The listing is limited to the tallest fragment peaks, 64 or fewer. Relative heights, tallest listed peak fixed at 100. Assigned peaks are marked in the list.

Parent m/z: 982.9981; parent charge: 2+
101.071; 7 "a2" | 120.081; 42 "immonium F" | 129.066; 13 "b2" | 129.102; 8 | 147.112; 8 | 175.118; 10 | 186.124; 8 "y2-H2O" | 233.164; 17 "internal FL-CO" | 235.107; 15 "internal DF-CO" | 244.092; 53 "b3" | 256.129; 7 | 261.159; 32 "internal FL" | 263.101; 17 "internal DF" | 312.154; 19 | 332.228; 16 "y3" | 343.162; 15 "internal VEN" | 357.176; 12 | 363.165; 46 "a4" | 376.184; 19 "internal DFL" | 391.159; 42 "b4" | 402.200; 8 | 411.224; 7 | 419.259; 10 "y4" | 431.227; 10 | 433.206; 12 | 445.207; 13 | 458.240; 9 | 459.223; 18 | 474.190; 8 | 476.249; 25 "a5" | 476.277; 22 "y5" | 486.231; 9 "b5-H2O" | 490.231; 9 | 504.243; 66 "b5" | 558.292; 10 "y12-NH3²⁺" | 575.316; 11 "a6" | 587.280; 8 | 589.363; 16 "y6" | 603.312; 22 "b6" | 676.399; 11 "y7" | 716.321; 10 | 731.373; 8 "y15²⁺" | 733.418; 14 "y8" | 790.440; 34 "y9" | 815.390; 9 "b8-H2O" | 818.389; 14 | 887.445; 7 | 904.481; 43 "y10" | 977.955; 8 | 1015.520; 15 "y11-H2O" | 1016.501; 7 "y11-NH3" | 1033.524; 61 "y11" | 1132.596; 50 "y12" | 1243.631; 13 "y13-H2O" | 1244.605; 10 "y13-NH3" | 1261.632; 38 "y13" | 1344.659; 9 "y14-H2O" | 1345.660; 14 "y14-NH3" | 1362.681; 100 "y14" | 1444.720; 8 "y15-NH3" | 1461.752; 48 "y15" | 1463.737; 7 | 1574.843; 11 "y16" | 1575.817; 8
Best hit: GADFLVTEVENGGSLGSKKG
Est. probability: 99%
PTMs: none | Calculated monoisotopic mass: 1963.9851 Da | Precursor mass error: -1.7 ppm | Bond coverage: 16 of 19 | Source protein: Pyruvate kinase PKM (PKM, P14618) | Protein's organism: Homo sapiens | Neutral mass: 1963.982 Da

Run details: Sample species: Homo sapiens. The sample: run type: fraction series; strain: MHCC97H; material: cells; health: hepatocellular carcinoma; method: Q Exactive, data-dependent LC-MS/MS. Fragment ions were generated by HCD.